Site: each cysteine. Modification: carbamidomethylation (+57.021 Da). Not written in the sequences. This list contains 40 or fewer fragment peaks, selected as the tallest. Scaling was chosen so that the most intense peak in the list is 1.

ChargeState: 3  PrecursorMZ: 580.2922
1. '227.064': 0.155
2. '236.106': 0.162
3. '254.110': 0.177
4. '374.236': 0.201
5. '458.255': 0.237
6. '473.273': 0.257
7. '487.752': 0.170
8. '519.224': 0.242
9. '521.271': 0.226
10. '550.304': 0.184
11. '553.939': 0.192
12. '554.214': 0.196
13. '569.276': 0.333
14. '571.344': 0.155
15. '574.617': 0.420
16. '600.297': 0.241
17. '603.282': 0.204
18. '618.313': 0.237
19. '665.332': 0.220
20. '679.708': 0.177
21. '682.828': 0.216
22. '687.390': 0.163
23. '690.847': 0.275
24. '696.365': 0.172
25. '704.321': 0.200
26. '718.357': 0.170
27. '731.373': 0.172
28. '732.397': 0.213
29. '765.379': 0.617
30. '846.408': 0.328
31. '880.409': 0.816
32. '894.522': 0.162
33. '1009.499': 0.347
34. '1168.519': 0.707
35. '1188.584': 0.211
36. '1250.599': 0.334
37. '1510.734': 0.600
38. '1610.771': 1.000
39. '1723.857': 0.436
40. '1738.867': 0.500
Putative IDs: {"KTEVLCKDFEDGIGK": "99%"}
Modifications: only the fixed ones; Formula: C75H123N19O26S; Precursor mass error: -3.4 ppm; Matched intensity: 51%; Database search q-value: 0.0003; Organism: Mus musculus; Measured neutral mass: 1737.855 Da; Residues whose order the peaks leave open: T2-E3, G12-K15
Assigned peaks:
ion	m/z
y4	374.24
b4	458.26
b8^2+	487.75
b5	571.34
prec-NH3^3+	574.62
y6-H2O	600.30
y6	618.31
y12^2+	690.85
b6	731.37
y7	765.38
y8	880.41
y10	1168.52
b10	1250.60
y14	1610.77
prec	1738.87

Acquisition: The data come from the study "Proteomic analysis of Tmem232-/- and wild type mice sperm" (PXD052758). The sample under study is from Mus musculus. Experimental condition: material: sperm from caudal epididymis; time: 8 weeks old; multiplexed genotypes: Tmem232 knockout and wild type. Digestion of the proteins employed trypsin. MS/MS acquired on timsTOF Pro. Peaks come from MaxQuant's processed lists, in which most multiply charged fragments are given as 1+.